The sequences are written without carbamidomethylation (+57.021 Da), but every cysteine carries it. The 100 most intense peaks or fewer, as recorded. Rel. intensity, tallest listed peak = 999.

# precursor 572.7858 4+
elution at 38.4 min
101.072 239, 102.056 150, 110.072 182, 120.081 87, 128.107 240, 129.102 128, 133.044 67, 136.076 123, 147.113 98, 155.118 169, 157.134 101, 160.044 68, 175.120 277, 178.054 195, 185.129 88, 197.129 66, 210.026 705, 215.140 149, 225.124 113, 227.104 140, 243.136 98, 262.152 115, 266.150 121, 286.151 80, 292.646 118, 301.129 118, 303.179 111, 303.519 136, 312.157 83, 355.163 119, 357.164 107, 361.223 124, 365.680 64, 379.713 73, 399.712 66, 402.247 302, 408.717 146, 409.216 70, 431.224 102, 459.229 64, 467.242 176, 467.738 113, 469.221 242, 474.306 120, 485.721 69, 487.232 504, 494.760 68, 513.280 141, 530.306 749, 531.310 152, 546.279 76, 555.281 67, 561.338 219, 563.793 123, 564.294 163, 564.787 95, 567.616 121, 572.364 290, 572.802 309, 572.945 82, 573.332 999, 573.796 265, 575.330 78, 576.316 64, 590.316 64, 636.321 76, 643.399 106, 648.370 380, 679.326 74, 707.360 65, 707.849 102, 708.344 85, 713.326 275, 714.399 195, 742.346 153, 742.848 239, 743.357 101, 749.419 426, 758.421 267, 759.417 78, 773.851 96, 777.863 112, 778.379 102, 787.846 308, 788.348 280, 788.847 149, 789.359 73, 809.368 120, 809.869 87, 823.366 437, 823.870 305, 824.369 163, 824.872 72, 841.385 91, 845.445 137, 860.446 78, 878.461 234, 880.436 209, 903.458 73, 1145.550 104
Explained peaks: y4 = 530.306, b15++ = 823.366, b14++ = 787.846, b15++ isotope = 823.870, y3 = 402.247, b14++ isotope = 788.348, y1 = 175.120, immonium Q = 101.072, immonium H = 110.072, b15++ 2nd isotope = 824.369, y4 isotope = 531.310, b14++ 2nd isotope = 788.847, y4-NH3 = 513.280, y2 = 303.179, b10 = 1145.550, immonium F = 120.081, y2-NH3 = 286.151, b5 = 575.330, b12++ = 679.326, b15++ 3rd isotope = 824.872, immonium C(cam) = 133.044
Peptide call: TRGFICTTAHPDGCAIQVQR (confidence 0.99)
PTMs: only the fixed ones
Elemental formula: C95H154N32O30S2
Theoretical neutral mass: 2287.0950 Da
Matched intensity: 26%
Backbone bonds with an ion: 9 of 19
Protein match: Trans-2-enoyl-CoA reductase [NADH] (fabV, A0ABT6TKM9)
Measured neutral mass: 2287.114 Da
Order not shown by the fragments: T1-I5, C6-H10, P11-D12, G13-C14

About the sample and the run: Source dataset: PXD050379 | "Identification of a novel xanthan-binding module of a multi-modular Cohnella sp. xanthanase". This one is from Cohnella sp. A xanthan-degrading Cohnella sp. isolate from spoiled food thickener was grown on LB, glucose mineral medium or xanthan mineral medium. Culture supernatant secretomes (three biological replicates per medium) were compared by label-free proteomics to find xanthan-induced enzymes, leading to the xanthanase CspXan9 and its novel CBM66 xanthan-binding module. Conditions of this sample: strain: 56 VKM B-36720; genome: JAZDQE000000000; material: culture supernatant (secretome); extract: in-gel tryptic digest. Cleavage enzyme: trypsin. MS instrument: Q Exactive HF | fragmentation: HCD.